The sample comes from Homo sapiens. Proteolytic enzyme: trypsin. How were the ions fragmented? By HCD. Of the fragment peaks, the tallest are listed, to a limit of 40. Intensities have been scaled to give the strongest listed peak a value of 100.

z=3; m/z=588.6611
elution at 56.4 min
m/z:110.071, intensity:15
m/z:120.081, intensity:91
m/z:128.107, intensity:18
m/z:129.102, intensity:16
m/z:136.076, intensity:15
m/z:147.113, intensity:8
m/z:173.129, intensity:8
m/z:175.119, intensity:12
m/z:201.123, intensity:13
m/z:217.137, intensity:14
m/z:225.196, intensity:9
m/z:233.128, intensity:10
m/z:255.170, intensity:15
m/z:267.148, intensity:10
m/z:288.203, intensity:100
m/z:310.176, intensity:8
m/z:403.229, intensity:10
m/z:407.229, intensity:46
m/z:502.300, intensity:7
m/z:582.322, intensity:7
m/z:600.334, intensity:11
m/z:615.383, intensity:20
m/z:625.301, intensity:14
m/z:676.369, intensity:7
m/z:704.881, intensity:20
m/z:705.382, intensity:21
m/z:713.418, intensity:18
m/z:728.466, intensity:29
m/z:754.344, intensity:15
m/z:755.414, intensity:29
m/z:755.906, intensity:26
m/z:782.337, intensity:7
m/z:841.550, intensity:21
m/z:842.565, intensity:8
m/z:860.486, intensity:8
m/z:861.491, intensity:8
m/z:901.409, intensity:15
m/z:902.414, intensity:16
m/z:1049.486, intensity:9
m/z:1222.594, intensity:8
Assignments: [(110.07, "Imm-H"), (128.11, "a1"), (173.13, "int. VT-CO"), (175.12, "y1"), (201.12, "int. VT"), (255.17, "b2"), (288.20, "y2"), (403.23, "y3"), (502.30, "y4"), (615.38, "y5"), (676.37, "y12++"), (704.88, "y13++"), (705.38, "y13++ isotope"), (728.47, "y6"), (841.55, "y7")]
Top candidate: (+42.01)-IVTGGSDNHLILVDLR
How sure: secure
Modifications: acetylation on the N-terminus | Calculated monoisotopic mass: 1762.9577 Da | Mass error: +2.1 ppm | Cleavages seen: 10 of 15 | Protein's organism: Homo sapiens | Neutral mass: 1762.961 Da | Order taken from the database: I1-V2, G5-H9